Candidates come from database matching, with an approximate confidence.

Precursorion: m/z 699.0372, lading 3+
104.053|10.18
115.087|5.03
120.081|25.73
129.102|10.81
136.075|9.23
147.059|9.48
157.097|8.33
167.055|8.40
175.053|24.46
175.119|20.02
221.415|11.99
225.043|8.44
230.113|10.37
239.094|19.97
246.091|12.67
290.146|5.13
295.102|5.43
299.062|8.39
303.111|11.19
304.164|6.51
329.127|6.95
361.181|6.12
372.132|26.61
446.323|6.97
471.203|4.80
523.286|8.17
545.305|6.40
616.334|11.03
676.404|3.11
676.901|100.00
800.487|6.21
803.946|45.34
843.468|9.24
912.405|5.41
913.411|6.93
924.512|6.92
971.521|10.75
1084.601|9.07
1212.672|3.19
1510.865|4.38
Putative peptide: [Carbamyl]-MAGSVPPSLQLQNLAALGER 99%
Elemental formula: C89H151N27O29S; Monoisotopic mass: 2094.0892 Da; Precursor mass error: +0.3 ppm; Explained intensity: 45%; Organism: Homo sapiens; Observed mass: 2094.090 Da
Peak labels: 175.12 -> y1 +R, 304.16 -> y2 +E, 361.18 -> y3 +G, 545.31 -> y5 +AL, 616.33 -> y6 +A, 843.47 -> y8 +NL, 971.52 -> y9 +Q, 1084.60 -> y10 +L, 1212.67 -> y11 +Q, 803.95 -> y15++, 175.05 -> b1 +[Carbamyl]-M, 246.09 -> b2 +A, 303.11 -> b3 +G, 372.13 -> b4-H2O, 471.20 -> b5-H2O, 147.06 -> a1, 523.29 -> internal PPSLQ, 104.05 -> imm(M)

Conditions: Organism of origin: Homo sapiens. Recorded for this sample: material: liver tissue; method: LC-MS/MS, Q Exactive HF. Enzyme used for proteolysis: trypsin. The peptide ions were fragmented by HCD.